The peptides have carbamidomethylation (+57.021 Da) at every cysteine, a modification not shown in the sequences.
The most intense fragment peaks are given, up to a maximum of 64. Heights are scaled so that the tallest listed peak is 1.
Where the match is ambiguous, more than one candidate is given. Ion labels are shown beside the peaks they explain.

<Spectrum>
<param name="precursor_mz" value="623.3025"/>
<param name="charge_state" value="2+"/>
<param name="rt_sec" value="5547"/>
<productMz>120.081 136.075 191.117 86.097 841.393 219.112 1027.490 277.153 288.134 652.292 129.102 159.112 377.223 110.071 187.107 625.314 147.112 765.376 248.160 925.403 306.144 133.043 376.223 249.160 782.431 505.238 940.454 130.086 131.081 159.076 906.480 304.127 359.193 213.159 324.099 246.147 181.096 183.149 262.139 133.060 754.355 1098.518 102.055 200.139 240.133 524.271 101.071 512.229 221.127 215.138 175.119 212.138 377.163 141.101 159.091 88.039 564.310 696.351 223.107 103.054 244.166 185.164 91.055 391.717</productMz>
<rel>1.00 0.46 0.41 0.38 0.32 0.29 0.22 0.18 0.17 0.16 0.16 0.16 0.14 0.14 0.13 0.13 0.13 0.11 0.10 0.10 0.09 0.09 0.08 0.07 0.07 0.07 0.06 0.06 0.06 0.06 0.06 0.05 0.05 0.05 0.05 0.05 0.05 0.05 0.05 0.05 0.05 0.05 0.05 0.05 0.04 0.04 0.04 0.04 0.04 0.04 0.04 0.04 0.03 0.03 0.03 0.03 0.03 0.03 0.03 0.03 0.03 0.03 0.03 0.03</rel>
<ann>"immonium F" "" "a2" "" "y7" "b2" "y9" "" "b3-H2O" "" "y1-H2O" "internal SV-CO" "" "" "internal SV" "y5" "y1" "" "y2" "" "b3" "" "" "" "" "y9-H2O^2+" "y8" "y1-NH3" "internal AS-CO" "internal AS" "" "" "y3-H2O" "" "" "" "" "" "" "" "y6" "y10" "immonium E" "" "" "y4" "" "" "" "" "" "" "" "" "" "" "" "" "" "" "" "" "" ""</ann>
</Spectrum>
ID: FASVSETFETK - 0.99
Modified residues: none
Monoisotopic mass: 1244.5925 Da
Matched intensity: 55%
Bonds covered: 9 of 10
From protein: DNA-directed RNA polymerase I subunit RPA1 (POLR1A, O95602)
Residues: 1156-1166
Taxon: Homo sapiens
Measured neutral mass: 1244.590 Da

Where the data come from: The sample analysed here came from Homo sapiens. The data were collected using HCD fragmentation.